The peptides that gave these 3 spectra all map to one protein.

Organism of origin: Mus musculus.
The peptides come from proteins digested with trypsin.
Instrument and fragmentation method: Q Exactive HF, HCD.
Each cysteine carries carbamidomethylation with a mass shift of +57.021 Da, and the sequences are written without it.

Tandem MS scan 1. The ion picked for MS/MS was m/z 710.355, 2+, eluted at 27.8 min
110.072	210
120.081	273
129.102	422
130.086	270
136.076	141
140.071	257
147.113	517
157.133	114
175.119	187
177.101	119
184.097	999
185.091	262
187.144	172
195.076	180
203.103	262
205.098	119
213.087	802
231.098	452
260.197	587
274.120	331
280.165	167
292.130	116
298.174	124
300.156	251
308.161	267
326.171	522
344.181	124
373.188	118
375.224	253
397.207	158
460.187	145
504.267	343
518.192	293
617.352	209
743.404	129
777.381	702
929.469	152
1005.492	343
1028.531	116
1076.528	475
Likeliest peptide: ETIAK[Succinyl]CIEDLK
Confidence: 0.99
Annotated peaks:
110.072	210	?
120.081	273	?
129.102	422	y1-H2O
130.086	270	y1-NH3
136.076	141	?
140.071	257	?
147.113	517	y1
157.133	114	?
175.119	187	?
177.101	119	?
184.097	999	?
185.091	262	?
187.144	172	?
195.076	180	?
203.103	262	a2
205.098	119	?
213.087	802	b2-H2O
231.098	452	b2
260.197	587	y2
274.120	331	internal CI
280.165	167	?
292.130	116	?
298.174	124	?
300.156	251	internal AK[Succinyl]
308.161	267	?
326.171	522	b3-H2O
344.181	124	b3
373.188	118	?
375.224	253	y3
397.207	158	b4-H2O
460.187	145	internal AK[Succinyl]C
504.267	343	y4
518.192	293	internal CIED
617.352	209	y5
743.404	129	?
777.381	702	y6
929.469	152	?
1005.492	343	y7
1028.531	116	?
1076.528	475	y8

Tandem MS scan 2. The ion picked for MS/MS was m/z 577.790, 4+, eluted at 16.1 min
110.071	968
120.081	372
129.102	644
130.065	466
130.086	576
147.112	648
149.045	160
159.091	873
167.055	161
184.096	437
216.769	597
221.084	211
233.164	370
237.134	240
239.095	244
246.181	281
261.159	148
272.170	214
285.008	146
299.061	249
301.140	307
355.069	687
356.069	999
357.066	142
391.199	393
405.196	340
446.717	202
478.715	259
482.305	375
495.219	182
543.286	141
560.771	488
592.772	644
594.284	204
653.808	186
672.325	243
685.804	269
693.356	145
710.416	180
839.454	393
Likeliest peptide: RKEEEHM[Oxidation]IDWVEK[Succinyl]HVVK
Confidence: 0.99
Annotated peaks:
110.071	968	immonium H
120.081	372	?
129.102	644	y1-H2O
130.065	466	?
130.086	576	y1-NH3
147.112	648	y1
149.045	160	?
159.091	873	immonium W
167.055	161	?
184.096	437	?
216.769	597	?
221.084	211	?
233.164	370	?
237.134	240	internal HV
239.095	244	?
246.181	281	y2
261.159	148	?
272.170	214	?
285.008	146	?
299.061	249	?
301.140	307	?
355.069	687	?
356.069	999	?
357.066	142	?
391.199	393	?
405.196	340	b6++
446.717	202	?
478.715	259	b7++
482.305	375	y4
495.219	182	internal EK[Succinyl]H
543.286	141	b4
560.771	488	?
592.772	644	b9++
594.284	204	internal VEK[Succinyl]H
653.808	186	?
672.325	243	b5
685.804	269	b10++
693.356	145	?
710.416	180	y5
839.454	393	y6

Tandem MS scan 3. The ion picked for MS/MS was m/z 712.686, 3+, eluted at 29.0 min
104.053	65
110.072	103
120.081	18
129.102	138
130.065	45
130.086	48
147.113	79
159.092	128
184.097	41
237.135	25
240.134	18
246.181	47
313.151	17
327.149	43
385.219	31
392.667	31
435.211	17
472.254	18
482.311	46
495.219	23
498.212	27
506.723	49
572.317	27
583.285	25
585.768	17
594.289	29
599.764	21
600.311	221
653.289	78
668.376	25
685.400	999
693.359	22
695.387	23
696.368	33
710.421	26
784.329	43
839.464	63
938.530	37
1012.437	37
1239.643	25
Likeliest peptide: KEEEHMIDWVEK[Succinyl]HVVK
Confidence: 0.99
Annotated peaks:
104.053	65	immonium M
110.072	103	immonium H
120.081	18	?
129.102	138	y1-H2O
130.065	45	?
130.086	48	y1-NH3
147.113	79	y1
159.092	128	immonium W
184.097	41	?
237.135	25	?
240.134	18	b2-H2O
246.181	47	y2
313.151	17	?
327.149	43	b5++
385.219	31	?
392.667	31	b6++
435.211	17	?
472.254	18	?
482.311	46	y4
495.219	23	internal EK[Succinyl]H
498.212	27	?
506.723	49	b8++
572.317	27	?
583.285	25	?
585.768	17	?
594.289	29	internal VEK[Succinyl]H
599.764	21	b9++
600.311	221	?
653.289	78	b5
668.376	25	?
685.400	999	?
693.359	22	?
695.387	23	?
696.368	33	?
710.421	26	y5
784.329	43	b6
839.464	63	y6
938.530	37	y7
1012.437	37	b8
1239.643	25	y9

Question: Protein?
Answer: ATP synthase peripheral stalk subunit b, mitochondrial (Atp5pb, Q9CQQ7).

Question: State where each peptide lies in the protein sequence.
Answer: RKEEEHMIDWVEKHVVK (209-225), KEEEHMIDWVEKHVVK (210-225), ETIAKCIEDLK (234-244).

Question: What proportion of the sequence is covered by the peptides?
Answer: Of the 256 residues in the protein, the peptides cover 28, or 11%.